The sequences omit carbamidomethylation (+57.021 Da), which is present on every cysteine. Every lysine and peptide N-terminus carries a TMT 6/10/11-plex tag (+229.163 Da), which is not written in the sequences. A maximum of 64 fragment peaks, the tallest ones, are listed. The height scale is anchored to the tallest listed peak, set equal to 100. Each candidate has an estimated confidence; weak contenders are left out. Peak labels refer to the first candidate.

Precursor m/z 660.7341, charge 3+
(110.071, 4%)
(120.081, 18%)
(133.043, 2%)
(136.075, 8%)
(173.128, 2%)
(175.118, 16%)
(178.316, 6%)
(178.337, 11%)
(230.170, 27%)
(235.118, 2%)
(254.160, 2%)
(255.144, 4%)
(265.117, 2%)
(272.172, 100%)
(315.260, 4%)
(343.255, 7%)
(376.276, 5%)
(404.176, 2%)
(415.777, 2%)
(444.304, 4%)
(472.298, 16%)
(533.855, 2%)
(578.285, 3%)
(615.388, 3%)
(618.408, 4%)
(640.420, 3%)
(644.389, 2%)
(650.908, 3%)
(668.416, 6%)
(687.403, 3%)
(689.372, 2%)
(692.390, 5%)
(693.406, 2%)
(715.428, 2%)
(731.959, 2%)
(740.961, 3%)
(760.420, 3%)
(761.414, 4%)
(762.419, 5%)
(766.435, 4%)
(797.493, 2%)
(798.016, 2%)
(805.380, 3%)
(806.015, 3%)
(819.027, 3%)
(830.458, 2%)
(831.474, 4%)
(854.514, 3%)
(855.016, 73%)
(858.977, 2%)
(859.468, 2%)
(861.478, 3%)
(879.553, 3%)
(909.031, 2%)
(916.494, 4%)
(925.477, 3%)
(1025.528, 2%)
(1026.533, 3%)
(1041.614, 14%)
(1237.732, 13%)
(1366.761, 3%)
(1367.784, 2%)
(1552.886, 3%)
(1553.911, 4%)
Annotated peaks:
175.118  y(1)
272.172  y(2)
343.255  b(1)
472.298  b(2)
668.416  b(4)
618.408  b(7)(2+)
740.961  b(10)(2+)
797.493  b(11)(2+)
855.016  b(12)(2+)
254.160  y(2)-18
255.144  y(2)-17
731.959  b(10)-18(2+)
315.260  a(1)
444.304  a(2)
640.420  a(4)
230.170  cleaved tag
Possible sequences:
* LEPVPLKGTSLDPR	high, 99%
PTMs: only the fixed ones | Intensity explained: 59% | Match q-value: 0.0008 | From protein: Protein flightless-1 homolog (FLII, Q13045) | Protein positions: 632-645 | Species: Homo sapiens | Observed mass: 1979.180 Da

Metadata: The material is from Homo sapiens. Recorded for this sample: material: cultured cells. The proteins were cleaved with trypsin. The fragmentation method was HCD, and the measurements were made on Orbitrap Fusion Lumos.